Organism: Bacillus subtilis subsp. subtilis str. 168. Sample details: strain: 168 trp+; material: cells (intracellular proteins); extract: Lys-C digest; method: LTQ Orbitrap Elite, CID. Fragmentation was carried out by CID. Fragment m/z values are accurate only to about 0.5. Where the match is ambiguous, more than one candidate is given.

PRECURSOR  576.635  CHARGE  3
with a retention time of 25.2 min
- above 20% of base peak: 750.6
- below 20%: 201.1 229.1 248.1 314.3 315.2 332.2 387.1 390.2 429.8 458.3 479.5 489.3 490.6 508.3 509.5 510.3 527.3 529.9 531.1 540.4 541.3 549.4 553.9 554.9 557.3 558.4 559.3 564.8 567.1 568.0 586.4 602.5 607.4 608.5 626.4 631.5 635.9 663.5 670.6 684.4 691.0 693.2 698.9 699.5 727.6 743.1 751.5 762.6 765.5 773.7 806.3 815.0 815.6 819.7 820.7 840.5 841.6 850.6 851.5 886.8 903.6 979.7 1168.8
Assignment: no peptide assigned
Measured neutral mass: 1726.883 Da